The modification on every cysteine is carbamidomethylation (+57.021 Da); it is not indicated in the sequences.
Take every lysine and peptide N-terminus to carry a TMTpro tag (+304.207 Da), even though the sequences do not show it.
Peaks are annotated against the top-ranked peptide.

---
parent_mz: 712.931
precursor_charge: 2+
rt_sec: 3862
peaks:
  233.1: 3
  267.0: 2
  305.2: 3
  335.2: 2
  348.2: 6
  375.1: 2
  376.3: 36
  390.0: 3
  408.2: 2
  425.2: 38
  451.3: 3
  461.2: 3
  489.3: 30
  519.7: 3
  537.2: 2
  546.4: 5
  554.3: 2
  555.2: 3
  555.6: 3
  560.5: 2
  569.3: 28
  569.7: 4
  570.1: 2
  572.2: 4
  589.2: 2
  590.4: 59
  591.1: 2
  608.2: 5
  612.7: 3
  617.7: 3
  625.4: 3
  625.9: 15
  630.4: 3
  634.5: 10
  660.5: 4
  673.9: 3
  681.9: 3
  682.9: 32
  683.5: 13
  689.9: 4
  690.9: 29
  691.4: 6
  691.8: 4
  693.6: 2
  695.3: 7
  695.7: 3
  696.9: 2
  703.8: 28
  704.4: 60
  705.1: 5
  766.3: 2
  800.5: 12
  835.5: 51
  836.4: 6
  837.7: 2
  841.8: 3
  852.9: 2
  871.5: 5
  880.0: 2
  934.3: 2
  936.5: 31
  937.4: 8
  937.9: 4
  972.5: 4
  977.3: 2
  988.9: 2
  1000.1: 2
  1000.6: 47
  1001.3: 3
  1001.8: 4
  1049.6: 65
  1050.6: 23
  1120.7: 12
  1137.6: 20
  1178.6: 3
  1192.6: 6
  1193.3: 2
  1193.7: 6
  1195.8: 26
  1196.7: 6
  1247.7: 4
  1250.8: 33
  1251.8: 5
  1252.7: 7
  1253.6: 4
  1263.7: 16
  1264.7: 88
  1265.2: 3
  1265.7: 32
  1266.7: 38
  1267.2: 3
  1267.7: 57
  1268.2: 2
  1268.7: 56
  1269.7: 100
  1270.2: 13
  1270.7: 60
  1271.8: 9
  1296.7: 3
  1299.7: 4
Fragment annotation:
  425.2 y3 +HLR
  554.3 y4 +E
  625.4 y5 +A
  835.5 y7 +PI
  936.5 y8 +T
  1049.6 y9 +L
  376.3 b1 +A
  489.3 b2 +L
  590.4 b3 +T
  800.5 b5 +PI
  871.5 b6 +A
  1000.6 b7 +E
  1137.6 b8 +H
  569.3 b8²⁺
  1250.8 b9 +L
  625.9 b9²⁺
  408.2 y3-NH3
  537.2 y4-NH3
  1120.7 b8-NH3
  348.2 a1
  703.8 parent-H2O²⁺
  836.4 y7 isotope
  937.4 y8 isotope
  1050.6 y9 isotope
  1251.8 b9 isotope
First choice: ALTPIAEHLR
Reliability: 99%
Molecular formula: C58[13C]7H110N16[15N]2O17 | Matched intensity: 40% | Bonds covered: 8 of 9 | Protein: Transcriptional regulator, MarR family (KY5_5522c, A0A291QFG2) | Protein positions: 143-152 | Organism: Streptomyces formicae | Neutral mass: 1423.847 Da

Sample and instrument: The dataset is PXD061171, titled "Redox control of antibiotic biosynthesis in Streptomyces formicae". The sample comes from Streptomyces formicae. Experimental condition: material: whole-cell biomass; medium: SFM agar; time: 5 days growth. The digest was prepared with trypsin. Acquisition details: instrument Orbitrap Eclipse, fragmentation CID. The fragment scans are low resolution (about ±0.5 m/z).